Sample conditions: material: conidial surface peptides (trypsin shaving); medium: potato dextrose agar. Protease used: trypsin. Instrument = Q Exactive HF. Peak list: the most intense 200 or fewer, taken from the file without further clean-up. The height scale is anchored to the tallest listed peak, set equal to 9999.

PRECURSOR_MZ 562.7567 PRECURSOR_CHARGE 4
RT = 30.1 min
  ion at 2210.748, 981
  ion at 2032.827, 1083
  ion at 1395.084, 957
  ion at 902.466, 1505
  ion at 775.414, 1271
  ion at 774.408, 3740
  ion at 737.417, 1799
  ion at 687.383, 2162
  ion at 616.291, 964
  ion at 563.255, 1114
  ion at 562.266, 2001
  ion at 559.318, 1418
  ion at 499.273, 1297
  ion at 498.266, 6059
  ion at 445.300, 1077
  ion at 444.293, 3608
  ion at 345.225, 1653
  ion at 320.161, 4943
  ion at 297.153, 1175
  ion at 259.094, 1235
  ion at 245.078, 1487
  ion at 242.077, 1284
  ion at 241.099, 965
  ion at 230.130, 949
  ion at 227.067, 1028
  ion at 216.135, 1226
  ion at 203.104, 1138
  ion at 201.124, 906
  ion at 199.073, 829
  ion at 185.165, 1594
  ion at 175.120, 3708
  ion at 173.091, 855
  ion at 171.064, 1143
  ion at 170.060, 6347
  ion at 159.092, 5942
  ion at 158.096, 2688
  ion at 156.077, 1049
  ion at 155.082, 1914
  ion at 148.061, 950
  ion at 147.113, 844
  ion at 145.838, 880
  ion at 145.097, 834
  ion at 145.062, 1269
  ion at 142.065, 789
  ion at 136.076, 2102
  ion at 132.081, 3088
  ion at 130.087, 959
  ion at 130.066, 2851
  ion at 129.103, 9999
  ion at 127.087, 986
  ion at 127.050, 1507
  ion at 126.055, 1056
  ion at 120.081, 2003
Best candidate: WATEDSDRM(ox)THQSGADVAVR
Estimated confidence: fairly confident
Lower-ranked matches: -
Mods: oxidation on M9; Calculated mass: 2246.9975 Da; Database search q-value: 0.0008; From protein: Glutaminase GtaA (ALT_2056, A0AAN6BLF8); Residues: 211-230; Order not fixed by the main ion series: W1-H11, G14-A15, A18-V19
Interpreted peaks: 159.092 = imm W, 774.408 = y_8, 175.120 = y_1, 444.293 = y_4, 687.383 = y_7, 345.225 = y_3, 902.466 = y_9, 559.318 = y_5, 775.414 = y_8 13C, 445.300 = y_4 13C, 230.130 = a_2